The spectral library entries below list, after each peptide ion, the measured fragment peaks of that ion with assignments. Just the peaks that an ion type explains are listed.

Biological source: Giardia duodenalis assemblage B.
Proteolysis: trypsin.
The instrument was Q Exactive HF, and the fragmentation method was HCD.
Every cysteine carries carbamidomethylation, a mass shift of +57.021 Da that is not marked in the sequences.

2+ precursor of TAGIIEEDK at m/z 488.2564
74.061 : 26.0 a1
84.081 : 22.5 immonium K-NH3
86.097 : 100.0 immonium L/I
102.055 : 9.2 immonium E
129.102 : 36.4 y1-H2O
130.086 : 9.7 y1-NH3
145.097 : 83.0 a2
147.113 : 17.8 y1
173.092 : 40.5 b2
230.113 : 18.9 b3
262.136 : 7.7 y2
391.185 : 8.1 y3
520.224 : 10.4 y4
633.306 : 22.9 y5
803.416 : 25.3 y7
Estimated confidence: good

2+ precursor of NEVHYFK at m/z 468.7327
72.081 : 30.7 immonium V
84.045 : 17.1 immonium E-H2O
84.082 : 55.8 immonium K-NH3
87.056 : 44.0 a1
102.055 : 27.1 immonium E
110.072 : 79.7 immonium H
120.081 : 23.1 immonium F
129.103 : 100.0 y1-H2O
130.086 : 47.6 y1-NH3
136.076 : 57.5 immonium Y
147.113 : 54.6 y1
216.099 : 91.2 a2
226.082 : 21.8 b2-H2O
237.134 : 22.9 internal VH
244.093 : 51.1 b2
273.134 : 10.7 internal HY-CO
294.182 : 20.2 y2
297.655 : 11.4 y4 2+
301.131 : 35.1 internal HY
400.196 : 21.2 internal VHY
402.706 : 21.9 y6-H2O 2+
457.237 : 34.2 y3
480.218 : 10.8 b4
594.302 : 33.1 y4
693.379 : 34.1 y5
Estimated confidence: firm

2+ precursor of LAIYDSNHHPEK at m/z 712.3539
110.072 : 8.9 immonium H
129.102 : 100.0 y1-H2O
130.086 : 12.0 y1-NH3
136.076 : 19.2 immonium Y
147.113 : 30.1 y1
157.134 : 27.7 a2
185.128 : 45.6 b2
298.213 : 18.0 b3
373.208 : 41.3 y3
510.269 : 10.1 y4
563.750 : 9.4 y9 2+
620.290 : 13.3 y10 2+
848.402 : 11.8 y7
963.427 : 28.1 y8
1051.487 : 11.2 b9
1126.491 : 33.7 y9
Estimated confidence: firm